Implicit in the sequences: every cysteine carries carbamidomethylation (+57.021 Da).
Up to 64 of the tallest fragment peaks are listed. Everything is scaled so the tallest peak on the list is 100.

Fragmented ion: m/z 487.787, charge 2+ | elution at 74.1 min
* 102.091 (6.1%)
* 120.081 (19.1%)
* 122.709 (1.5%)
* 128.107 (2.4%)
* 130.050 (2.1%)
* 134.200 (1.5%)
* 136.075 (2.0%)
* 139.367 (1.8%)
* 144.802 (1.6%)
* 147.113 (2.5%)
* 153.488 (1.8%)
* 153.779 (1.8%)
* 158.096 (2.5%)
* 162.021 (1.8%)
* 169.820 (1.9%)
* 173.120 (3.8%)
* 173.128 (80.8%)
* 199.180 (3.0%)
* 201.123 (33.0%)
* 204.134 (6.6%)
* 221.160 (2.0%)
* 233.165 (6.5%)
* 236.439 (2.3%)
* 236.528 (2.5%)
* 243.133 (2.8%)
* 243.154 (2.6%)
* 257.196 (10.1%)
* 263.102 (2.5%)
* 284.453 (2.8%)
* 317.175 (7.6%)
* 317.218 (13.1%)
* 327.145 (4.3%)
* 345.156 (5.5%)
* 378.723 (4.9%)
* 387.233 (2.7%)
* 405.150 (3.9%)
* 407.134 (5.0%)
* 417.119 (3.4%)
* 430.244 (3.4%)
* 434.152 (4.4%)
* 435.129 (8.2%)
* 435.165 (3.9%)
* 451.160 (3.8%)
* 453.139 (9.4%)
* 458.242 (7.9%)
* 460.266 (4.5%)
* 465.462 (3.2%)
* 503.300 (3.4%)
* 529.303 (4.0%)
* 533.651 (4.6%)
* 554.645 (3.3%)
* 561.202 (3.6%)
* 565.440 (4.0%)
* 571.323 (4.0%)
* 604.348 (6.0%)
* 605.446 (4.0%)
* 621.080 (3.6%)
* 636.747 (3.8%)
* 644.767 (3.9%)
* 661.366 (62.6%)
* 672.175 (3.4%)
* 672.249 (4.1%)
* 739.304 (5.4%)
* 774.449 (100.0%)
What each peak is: 147.11 -> y1 +K, 204.13 -> y2 +G, 317.22 -> y3 +I, 503.30 -> y4 +W, 604.35 -> y5 +T, 661.37 -> y6 +G, 774.45 -> y7 +L, 201.12 -> b2 +SL, 378.72 -> y7-H2O++, 173.13 -> a2, 327.15 -> internal GTW-H2O, 345.16 -> internal GTW, 458.24 -> internal LGTW
Ranking:
1) SLLGTWIGK [confident, 99%]
Mods: none
Theoretical neutral mass: 973.5597 Da
Intensity explained: 62%
Bond coverage: 7 of 8
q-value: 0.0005
From protein: (E3-independent) E2 ubiquitin-conjugating enzyme (UBE2O, Q9C0C9)
Precursor neutral mass: 973.559 Da

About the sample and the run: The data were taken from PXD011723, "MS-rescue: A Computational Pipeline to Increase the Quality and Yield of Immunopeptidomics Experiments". The sample was prepared from Homo sapiens. Immunopeptidomics of the Jurkat T-cell leukemia line, in which HLA class I peptides were isolated after cell lysis with different detergents at concentrations above or below their critical micelle concentration. The data serve to test a computational pipeline that refines peptide-spectrum assignment using the HLA allele binding specificities of the cell line. Experimental condition: strain: Jurkat; material: cells; health: T-cell acute lymphoblastic leukemia; treatment: lysis with sodium deoxycholate; dose: 0.25% (w/v); extract: HLA class I immunoprecipitation (W6/32); fraction: pooled odd fractions. The peptides were analyzed without enzymatic digestion. The experiment used Orbitrap Fusion Lumos as its mass spectrometer.